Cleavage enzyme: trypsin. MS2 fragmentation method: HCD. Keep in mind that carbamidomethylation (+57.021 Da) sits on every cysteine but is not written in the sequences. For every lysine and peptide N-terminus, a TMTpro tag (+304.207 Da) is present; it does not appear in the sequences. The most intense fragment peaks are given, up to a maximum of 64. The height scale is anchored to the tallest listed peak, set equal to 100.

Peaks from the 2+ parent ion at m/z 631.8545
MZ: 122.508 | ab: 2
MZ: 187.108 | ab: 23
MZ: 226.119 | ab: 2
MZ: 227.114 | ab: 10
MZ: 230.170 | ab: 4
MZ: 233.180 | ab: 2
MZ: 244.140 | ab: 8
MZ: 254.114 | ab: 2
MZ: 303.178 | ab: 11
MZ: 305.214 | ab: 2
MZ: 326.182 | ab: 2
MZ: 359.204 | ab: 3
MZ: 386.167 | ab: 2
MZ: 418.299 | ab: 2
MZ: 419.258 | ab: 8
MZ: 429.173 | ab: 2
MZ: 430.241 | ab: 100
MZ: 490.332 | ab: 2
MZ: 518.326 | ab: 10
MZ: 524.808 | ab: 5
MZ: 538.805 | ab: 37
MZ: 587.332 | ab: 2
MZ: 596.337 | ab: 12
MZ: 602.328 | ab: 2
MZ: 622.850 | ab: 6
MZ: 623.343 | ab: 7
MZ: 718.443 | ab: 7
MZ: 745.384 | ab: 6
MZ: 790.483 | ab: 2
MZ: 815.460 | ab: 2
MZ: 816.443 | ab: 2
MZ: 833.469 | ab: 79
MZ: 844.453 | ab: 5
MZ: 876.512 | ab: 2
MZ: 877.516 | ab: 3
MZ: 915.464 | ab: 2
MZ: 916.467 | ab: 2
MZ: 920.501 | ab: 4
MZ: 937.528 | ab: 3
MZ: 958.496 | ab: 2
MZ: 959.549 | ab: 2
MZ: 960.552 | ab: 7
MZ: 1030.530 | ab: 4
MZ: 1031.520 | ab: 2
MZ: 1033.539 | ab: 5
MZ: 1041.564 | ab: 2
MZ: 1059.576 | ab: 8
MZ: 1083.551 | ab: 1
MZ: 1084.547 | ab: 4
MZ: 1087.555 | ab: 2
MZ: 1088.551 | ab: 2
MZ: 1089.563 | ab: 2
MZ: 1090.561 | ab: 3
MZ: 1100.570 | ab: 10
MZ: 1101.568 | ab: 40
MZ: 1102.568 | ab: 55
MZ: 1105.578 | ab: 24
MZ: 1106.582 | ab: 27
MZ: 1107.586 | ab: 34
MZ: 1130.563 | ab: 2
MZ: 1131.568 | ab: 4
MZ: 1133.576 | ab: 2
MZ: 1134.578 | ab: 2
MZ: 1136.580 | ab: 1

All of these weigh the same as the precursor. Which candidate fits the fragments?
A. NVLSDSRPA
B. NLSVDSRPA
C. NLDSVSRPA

Option A: NVLSDSRPA. Match counts for b and y ions: 11 for A, 9 for B and 8 for C.

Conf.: 0.99
Fragment assignments: 187.108 [y2]; 430.241 [y4]; 745.384 [y7]; 844.453 [y8]; 419.258 [b1]; 518.326 [b2]; 718.443 [b4]; 833.469 [b5]; 920.501 [b6]; 538.805 [b7++]; 587.332 [b8++]; 326.182 [y3-NH3]; 815.460 [b5-H2O]; 816.443 [b5-NH3]; 1059.576 [b7-NH3]; 490.332 [a2]; 622.850 [parent-H2O++]; 623.343 [parent-NH3++]; 244.140 [int(SR)]; 305.214 [tag ion]